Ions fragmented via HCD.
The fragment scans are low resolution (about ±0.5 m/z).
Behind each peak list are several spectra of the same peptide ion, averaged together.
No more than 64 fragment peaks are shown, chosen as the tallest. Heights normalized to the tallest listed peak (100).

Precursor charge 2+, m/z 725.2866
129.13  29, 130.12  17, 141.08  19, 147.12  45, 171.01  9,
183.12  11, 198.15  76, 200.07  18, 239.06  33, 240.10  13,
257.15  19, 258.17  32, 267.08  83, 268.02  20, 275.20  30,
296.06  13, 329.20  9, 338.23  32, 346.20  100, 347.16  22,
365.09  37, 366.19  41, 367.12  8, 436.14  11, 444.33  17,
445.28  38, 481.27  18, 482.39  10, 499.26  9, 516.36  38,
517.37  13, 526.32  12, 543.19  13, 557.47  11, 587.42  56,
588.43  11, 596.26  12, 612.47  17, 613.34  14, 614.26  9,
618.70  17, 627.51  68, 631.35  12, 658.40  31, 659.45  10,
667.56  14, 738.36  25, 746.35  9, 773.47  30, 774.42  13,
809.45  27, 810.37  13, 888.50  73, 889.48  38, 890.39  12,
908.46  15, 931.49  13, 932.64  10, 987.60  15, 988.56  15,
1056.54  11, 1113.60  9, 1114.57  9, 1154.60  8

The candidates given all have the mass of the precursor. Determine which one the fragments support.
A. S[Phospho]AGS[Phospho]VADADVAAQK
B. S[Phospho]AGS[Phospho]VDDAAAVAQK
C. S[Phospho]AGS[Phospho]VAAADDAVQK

Option B. b and y ions matched: 11 for A, 14 for B and 11 for C.

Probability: 99%
Fragment matches: 129.13 y1-H2O, 141.08 b2-H3PO4, 147.12 y1, 198.15 b3-H3PO4, 239.06 b2, 257.15 y2-H2O, 258.17 y2-NH3, 275.20 y2, 296.06 b3, 329.20 y3-NH3, 346.20 y3, 365.09 b4-H3PO4, 445.28 y4, 499.26 y5-NH3, 516.36 y5, 517.37 y5 iso1, 557.47 y12-H3PO4++, 587.42 y6, 588.43 y6 iso1, 658.40 y7, 659.45 y7 iso1, 773.47 y8, 774.42 y8 iso1, 888.50 y9, 889.48 y9 iso1, 987.60 y10, 1056.54 y11-H3PO4, 1113.60 y12-H3PO4, 1154.60 y11